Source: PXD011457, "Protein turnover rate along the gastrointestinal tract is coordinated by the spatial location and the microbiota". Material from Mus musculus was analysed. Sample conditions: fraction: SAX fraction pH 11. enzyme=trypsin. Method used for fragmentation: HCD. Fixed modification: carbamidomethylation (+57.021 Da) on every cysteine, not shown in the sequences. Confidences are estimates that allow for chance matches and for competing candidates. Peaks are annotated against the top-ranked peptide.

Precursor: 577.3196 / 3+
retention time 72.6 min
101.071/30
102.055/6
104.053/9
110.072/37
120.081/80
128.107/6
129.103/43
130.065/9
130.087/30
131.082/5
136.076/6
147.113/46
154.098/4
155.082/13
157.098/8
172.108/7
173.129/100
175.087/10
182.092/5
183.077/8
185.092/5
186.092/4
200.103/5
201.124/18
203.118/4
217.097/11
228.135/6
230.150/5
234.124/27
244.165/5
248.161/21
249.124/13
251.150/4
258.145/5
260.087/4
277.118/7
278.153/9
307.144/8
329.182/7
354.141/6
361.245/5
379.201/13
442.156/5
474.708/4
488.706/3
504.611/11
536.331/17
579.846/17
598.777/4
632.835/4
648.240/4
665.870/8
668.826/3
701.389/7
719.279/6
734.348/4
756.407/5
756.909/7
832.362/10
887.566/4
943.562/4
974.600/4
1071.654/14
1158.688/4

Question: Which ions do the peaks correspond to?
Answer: 147.113 -> y(1) +K, 248.161 -> y(2) +T, 361.245 -> y(3) +L, 887.566 -> y(8), 974.600 -> y(9) +S, 1071.654 -> y(10) +P, 536.331 -> y(10)^2+, 1158.688 -> y(11) +S, 579.846 -> y(11)^2+, 665.870 -> y(13)^2+ +GD, 701.389 -> y(14)^2+ +A, 201.124 -> b(2) +TV, 329.182 -> b(3) +Q, 129.103 -> y(1)-H2O, 130.087 -> y(1)-NH3, 230.150 -> y(2)-H2O, 756.407 -> y(15)-H2O^2+, 756.909 -> y(15)-NH3^2+, 173.129 -> a(2), 258.145 -> int. SAV, 260.087 -> int. GDS, 101.071 -> immonium Q

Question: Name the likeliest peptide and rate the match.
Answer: TVQAGDSPSAVRSILTK (almost certain)

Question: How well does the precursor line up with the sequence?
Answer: The m/z calculates to 577.3196, so the error is 0.0 ppm.